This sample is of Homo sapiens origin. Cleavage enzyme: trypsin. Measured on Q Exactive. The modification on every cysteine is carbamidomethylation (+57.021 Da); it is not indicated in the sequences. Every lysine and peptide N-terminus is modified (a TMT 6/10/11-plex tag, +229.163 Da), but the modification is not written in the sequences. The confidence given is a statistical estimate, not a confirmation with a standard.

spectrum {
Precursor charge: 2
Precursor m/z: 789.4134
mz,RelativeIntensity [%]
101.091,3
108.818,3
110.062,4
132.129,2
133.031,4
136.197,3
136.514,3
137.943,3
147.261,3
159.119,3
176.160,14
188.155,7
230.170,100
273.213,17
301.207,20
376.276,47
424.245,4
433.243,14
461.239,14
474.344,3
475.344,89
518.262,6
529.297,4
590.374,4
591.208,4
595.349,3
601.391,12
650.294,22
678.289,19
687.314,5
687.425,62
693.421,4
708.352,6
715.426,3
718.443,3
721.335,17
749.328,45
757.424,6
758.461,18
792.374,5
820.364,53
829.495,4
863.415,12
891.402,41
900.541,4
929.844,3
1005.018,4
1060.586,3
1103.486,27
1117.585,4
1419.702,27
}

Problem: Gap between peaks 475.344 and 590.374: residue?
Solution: For a gap of 115.030, the match is aspartate (D), with residue mass 115.027.

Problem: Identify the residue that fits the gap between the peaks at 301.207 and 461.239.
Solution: The gap equals 160.032 and corresponds to cysteine (C) with carbamidomethylation, which has a residue mass of 160.031.

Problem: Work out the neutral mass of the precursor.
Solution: 1576.812 Da, from (m/z − 1.00728) × 2.

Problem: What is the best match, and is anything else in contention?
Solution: ACGCAAAPDVK [confident]

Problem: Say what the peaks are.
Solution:
230.17 → tag ion
475.34 → y2
687.43 → y4
820.36 → b6
376.28 → y1
749.33 → b5
891.40 → b7
1103.49 → b9
650.29 → a4
301.21 → b1
678.29 → b4
758.46 → y5
273.21 → a1
721.34 → a5
433.24 → a2
461.24 → b2
518.26 → b3
792.37 → a6
1117.59 → y9
900.54 → y7
829.50 → y6
590.37 → y3